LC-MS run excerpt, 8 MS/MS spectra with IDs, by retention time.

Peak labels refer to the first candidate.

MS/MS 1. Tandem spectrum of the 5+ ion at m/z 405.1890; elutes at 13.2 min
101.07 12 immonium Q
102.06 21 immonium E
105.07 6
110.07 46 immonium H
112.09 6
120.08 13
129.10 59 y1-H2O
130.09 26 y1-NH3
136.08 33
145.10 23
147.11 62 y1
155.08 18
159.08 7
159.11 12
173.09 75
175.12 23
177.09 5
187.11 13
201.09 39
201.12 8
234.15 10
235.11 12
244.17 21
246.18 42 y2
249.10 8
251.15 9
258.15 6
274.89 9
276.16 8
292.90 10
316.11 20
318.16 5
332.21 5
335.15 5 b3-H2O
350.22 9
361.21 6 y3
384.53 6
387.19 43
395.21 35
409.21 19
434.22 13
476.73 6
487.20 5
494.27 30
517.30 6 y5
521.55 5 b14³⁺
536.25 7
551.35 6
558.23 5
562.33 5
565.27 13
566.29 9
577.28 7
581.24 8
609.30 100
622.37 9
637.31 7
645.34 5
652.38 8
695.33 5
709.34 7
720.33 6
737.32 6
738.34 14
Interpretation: SQHSSSSSHWHQEGVDVK, strong
Formula: C84H124N28O31 | Mass error: +4.9 ppm | Species: Homo sapiens

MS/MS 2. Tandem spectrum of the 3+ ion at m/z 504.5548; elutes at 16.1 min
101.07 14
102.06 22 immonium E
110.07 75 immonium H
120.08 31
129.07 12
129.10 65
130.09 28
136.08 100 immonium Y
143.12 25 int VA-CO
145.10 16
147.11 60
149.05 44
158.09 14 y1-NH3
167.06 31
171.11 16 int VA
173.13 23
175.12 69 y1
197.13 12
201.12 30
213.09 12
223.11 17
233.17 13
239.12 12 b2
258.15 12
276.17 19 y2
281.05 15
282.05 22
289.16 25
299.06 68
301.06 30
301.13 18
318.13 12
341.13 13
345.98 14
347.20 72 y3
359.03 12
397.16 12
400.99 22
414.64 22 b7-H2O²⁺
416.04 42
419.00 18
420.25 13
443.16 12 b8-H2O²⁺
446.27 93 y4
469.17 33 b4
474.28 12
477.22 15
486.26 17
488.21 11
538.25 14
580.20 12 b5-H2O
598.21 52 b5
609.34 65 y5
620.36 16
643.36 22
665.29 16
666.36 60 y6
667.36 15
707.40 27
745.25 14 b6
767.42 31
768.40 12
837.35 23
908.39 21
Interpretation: HTDDEM[+15.9949]TGYVATR, very strong
Formula: C61H94N18O25S | Mass error: +4.5 ppm | Species: Homo sapiens

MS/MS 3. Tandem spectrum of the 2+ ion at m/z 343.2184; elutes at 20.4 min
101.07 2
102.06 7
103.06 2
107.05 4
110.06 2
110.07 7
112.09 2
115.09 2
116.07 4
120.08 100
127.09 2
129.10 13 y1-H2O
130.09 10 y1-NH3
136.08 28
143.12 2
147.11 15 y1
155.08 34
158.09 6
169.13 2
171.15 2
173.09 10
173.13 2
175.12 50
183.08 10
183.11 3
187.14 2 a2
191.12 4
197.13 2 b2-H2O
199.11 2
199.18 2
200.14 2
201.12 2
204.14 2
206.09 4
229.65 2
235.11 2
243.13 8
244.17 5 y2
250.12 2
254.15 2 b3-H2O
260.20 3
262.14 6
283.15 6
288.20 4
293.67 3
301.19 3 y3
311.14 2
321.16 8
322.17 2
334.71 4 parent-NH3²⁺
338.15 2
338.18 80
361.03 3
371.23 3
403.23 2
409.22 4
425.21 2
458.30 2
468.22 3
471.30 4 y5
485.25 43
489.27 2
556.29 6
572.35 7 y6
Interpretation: LTGIGPK, strong
Formula: C31H56N8O9 | Mass error: +7.6 ppm | Species: Homo sapiens

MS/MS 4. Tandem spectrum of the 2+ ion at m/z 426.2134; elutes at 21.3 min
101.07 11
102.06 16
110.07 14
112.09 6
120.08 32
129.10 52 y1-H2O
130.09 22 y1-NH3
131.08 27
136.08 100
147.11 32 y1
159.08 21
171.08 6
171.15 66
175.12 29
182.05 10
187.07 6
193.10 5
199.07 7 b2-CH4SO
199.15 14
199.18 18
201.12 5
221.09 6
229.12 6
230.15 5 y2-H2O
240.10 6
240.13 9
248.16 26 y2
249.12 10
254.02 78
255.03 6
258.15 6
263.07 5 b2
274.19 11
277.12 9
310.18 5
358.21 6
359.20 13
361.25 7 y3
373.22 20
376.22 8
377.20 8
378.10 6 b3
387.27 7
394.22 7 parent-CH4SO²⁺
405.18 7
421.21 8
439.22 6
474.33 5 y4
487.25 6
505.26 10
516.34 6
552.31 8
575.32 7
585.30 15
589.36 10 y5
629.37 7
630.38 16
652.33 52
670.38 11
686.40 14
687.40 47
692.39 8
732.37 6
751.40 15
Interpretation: DM[+15.9949]DIITK, strong
Formula: C35H62N8O14S | Mass error: +1.9 ppm | Species: Homo sapiens
Likely co-fragmented peptide: VVFEQTK [z=2] - 199.15: b2 | 376.22: y3 | 505.26: y4 | 652.33: y5 | 751.40: y6

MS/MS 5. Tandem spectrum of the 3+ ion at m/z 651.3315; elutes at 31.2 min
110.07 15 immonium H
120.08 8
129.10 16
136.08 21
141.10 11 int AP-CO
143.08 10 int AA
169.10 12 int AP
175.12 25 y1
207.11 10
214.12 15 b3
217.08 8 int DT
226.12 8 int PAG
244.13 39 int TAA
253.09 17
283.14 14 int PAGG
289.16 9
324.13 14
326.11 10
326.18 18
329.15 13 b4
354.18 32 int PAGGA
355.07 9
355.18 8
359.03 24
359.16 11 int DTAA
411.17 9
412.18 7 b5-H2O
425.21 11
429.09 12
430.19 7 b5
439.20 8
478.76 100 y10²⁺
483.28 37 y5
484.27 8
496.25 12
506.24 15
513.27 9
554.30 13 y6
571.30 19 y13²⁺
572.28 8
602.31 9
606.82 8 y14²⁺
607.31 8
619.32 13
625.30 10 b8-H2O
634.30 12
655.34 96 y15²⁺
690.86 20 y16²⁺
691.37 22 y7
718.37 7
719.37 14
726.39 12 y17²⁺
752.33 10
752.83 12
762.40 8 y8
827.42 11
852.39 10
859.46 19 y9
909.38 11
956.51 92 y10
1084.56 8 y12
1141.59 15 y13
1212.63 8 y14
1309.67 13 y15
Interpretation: GGVDTAAAPAGGAPPAHAPGPGR, very strong
Formula: C83H130N28O27 | Mass error: +3.4 ppm | Species: Homo sapiens

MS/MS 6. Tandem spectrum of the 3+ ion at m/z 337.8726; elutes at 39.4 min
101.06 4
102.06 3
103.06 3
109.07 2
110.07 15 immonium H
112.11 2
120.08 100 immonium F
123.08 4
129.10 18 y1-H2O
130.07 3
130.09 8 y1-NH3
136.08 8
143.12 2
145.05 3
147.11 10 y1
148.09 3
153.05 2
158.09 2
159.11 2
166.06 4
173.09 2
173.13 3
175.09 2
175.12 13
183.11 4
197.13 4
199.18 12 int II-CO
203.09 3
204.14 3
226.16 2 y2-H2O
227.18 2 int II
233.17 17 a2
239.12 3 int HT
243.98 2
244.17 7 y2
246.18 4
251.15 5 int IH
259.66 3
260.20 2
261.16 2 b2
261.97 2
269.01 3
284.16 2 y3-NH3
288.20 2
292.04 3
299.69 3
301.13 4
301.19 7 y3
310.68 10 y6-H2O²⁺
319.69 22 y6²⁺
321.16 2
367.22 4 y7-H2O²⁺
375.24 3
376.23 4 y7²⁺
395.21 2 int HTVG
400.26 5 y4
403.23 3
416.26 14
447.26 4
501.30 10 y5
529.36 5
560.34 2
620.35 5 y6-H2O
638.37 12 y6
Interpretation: FIIHTVGPK, very strong
Formula: C49H78N12O11 | Mass error: +4.6 ppm | Species: Homo sapiens

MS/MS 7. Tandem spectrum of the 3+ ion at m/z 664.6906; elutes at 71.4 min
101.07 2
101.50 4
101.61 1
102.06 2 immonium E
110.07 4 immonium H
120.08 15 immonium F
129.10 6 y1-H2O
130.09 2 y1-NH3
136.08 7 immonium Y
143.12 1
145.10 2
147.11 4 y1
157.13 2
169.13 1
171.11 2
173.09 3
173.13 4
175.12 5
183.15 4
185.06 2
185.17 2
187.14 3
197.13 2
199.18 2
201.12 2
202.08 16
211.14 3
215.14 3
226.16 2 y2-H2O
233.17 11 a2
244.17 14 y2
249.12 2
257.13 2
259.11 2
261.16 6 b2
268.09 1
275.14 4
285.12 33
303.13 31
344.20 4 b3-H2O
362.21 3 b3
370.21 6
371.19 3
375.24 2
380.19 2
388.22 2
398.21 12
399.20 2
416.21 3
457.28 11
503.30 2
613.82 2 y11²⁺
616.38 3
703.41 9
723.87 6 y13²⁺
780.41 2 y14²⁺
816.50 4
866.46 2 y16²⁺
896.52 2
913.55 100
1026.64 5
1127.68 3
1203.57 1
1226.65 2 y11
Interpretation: LFTAIGYSESTHNLTLPK, strong
Formula: C91H142N22O28 | Mass error: +6.8 ppm | Species: Homo sapiens
Likely co-fragmented peptide: SNTLPISLQSIR [z=2] - 175.12: y1 | 202.08: b2 | 303.13: b3 | 375.24: y3 | 416.21: b4 | 503.30: y4 | 616.38: y5 | 703.41: y6 | 913.55: y8 | 1026.64: y9 | 1127.68: y10

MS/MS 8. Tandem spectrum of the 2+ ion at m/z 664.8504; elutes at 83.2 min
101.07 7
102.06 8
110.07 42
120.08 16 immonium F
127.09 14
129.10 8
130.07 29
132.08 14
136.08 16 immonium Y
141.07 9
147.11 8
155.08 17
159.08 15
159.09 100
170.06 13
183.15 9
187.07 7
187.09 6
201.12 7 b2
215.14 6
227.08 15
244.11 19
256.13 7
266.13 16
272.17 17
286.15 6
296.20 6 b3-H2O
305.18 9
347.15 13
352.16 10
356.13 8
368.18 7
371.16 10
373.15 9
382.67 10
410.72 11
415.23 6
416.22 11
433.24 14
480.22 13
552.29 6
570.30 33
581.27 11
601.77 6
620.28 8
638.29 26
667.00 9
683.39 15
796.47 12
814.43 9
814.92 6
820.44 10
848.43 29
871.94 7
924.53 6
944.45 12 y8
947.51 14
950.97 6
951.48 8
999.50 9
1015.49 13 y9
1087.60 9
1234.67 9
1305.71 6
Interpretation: VTIAGFDLSSYR, strong
Formula: C60H93N15O19 | Mass error: +6.8 ppm | Species: Homo sapiens

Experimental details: The biological source of the sample is Homo sapiens. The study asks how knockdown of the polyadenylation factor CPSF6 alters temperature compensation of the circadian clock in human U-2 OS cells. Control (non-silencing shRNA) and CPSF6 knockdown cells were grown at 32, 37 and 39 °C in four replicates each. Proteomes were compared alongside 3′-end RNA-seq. Experimental condition: strain: U-2 OS; material: cells. The protein sample was treated with trypsin for digestion. How were the spectra acquired? On Q Exactive HF, using HCD.